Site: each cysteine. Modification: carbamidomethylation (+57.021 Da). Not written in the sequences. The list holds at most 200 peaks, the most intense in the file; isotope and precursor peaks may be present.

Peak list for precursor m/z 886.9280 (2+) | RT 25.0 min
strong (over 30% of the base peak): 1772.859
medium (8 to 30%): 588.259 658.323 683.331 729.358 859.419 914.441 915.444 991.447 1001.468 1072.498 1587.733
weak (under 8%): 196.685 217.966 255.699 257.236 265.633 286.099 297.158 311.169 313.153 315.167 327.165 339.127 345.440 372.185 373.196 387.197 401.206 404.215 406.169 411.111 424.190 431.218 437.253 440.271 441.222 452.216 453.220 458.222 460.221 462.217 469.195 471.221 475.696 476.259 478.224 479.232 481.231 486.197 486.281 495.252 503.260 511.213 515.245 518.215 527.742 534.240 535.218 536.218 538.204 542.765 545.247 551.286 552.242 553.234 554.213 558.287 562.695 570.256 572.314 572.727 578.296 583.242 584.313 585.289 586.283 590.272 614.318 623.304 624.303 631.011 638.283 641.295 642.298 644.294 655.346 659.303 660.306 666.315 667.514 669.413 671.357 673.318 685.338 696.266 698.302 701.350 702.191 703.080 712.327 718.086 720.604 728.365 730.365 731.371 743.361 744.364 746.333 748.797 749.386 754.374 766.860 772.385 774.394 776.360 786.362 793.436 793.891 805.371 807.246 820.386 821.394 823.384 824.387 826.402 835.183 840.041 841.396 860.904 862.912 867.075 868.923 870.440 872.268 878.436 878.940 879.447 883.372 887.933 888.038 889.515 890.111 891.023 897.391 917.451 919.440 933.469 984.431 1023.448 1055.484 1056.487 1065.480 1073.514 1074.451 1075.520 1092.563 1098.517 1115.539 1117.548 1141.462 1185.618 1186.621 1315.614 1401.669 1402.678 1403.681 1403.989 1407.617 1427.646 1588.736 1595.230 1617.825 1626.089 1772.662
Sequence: SVGQSELASGQAYYNAK
Probability correct: 0.99
PTMs: none
Chemical formula: C76H117N21O28
Monoisotopic mass: 1771.8377 Da
Precursor error: +2.1 ppm
Peptide ends: one end was not made by the enzyme
Residues whose order the peaks leave open: S1-V2, G3-Q4, S5-E6, G10-Q11, Y14-K17
Ion assignments:
y(3)-NH3	315.167
b(4)	372.185
int. SELA	401.206
int. QSEL	458.222
y(4)-NH3	478.224
y(4)-NH3 13C	479.232
y(4)	495.252
y(10)-H2O^2	527.742
b(6)-H2O	570.256
b(6)	588.259
y(5)-NH3	641.295
y(5)-NH3 13C	642.298
y(5)	658.323
b(7)-H2O	683.331
b(7)	701.350
y(6)-NH3	712.327
y(6)	729.358
y(6) 13C	730.365
b(8)-H2O	754.374
b(8)	772.385
y(15)^2	793.891
b(9)-H2O	841.396
b(9)	859.419
y(8)	914.441
y(8) 13C	915.444
y(9)-NH3	984.431
y(9)	1001.468
y(10)-NH3	1055.484
y(10)-NH3 13C	1056.487
y(10)	1072.498
b(12)-NH3	1098.517
b(12)	1115.539
y(13)	1401.669
y(13) 13C	1402.678
y(13) 13C2	1403.681
prec	1772.859

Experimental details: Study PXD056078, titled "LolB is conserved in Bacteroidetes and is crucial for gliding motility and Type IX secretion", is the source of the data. Sample: Flavobacterium johnsoniae. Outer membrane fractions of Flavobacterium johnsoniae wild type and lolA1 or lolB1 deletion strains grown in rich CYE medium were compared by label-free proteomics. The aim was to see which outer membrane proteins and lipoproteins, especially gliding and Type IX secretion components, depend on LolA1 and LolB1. Proteins were subjected to digestion with trypsin. The instrument used was timsTOF Pro.